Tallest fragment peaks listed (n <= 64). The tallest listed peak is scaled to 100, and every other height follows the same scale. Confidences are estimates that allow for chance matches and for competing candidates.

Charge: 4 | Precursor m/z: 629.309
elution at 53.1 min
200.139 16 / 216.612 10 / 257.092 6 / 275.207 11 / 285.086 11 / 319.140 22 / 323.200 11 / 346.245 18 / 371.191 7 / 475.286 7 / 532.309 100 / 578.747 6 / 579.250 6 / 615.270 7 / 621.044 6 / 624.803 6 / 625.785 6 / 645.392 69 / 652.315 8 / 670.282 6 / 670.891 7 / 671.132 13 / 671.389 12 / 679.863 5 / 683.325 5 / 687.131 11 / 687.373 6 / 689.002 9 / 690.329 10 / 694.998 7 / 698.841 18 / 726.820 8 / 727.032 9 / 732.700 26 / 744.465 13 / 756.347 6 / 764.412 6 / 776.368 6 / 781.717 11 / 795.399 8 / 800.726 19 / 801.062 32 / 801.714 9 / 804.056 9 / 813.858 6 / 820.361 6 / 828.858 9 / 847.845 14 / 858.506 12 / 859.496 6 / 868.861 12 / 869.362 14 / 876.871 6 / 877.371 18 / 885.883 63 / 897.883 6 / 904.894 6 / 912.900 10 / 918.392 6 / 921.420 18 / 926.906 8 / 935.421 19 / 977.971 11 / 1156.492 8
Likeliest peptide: NGFIQSLKDDPSQSTNVLGEAKK and a calcium ion in place of two protons (+37.947 Da), position not fixed by the fragments
Conf.: probable, 90%
Protein match: Immunoglobulin G-binding protein A (spa, P38507)
Position in protein: 123-145
Organism: Staphylococcus aureus
Measured neutral mass: 2513.207 Da
Matched peaks:
532.31 y5
645.39 y6
885.88 b16²⁺
801.06 y22³⁺ M+1
732.70 y20³⁺
319.14 b3
800.73 y22³⁺
935.42 b17²⁺
877.37 b16-NH3²⁺
346.25 y3
200.14 AK internal
744.47 y7
858.51 y8
323.20 y6²⁺
275.21 y2
781.72 y21³⁺
977.97 y18²⁺
828.86 b15²⁺
926.91 b17-NH3²⁺
652.32 y18³⁺
1156.49 b10
615.27 PSQSTN internal
695.00 y19³⁺
475.29 y4
371.19 LGEA internal
624.80 p-H2O⁴⁺
813.86 y15²⁺
579.25 b10²⁺ M+1
578.75 b10²⁺
876.87 b16-H2O²⁺
756.35 y14²⁺
820.36 b15-NH3²⁺
679.86 y13²⁺

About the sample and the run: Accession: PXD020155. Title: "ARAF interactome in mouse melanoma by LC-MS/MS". The material is from Mus musculus. The sample: strain: NRAS-mutated mouse melanoma cells; material: cultured melanoma cells; medium: HAM F-12 with 10% fetal bovine serum; extract: anti-ARAF immunoprecipitation, on-bead tryptic digest. Enzyme: trypsin. Setup: Q Exactive HF-X, HCD.